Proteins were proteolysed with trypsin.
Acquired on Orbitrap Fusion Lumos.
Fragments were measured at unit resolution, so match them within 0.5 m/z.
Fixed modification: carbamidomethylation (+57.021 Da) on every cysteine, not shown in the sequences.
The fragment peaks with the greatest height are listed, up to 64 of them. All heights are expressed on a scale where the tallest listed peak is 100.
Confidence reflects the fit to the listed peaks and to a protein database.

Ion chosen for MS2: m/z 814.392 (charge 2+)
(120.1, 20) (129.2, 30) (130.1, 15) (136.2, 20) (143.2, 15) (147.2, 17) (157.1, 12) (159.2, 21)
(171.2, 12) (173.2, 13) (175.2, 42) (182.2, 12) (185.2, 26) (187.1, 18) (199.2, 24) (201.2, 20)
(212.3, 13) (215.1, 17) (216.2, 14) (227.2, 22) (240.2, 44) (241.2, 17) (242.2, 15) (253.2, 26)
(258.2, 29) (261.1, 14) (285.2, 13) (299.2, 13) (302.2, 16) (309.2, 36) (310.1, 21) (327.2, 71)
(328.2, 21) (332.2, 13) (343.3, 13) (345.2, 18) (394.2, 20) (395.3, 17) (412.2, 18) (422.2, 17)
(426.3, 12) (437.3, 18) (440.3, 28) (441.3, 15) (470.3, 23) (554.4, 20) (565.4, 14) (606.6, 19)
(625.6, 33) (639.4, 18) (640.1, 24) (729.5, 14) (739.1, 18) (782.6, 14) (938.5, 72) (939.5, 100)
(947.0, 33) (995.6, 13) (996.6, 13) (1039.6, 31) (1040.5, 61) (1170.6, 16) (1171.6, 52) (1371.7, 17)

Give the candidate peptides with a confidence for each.
EQSLMTPYLQFDR, near certain, 99%

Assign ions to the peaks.
* 120.1 = imm(F)
* 136.2 = imm(Y)
* 157.1 = y1-H2O
* 175.2 = y1
* 240.2 = b2-H2O
* 258.2 = b2
* 327.2 = b3-H2O
* 345.2 = b3
* 437.3 = y3
* 440.3 = b4-H2O
* 565.4 = y4
* 938.5 = y7
* 1039.6 = y8
* 1170.6 = y9

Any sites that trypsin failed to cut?
No missed sites.

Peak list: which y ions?
y1, y3, y4, y7, y8 and y9.

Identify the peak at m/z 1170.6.
Ion y9 is the peak at m/z 1170.6: the last 9 residues (MTPYLQFDR), charge 1+.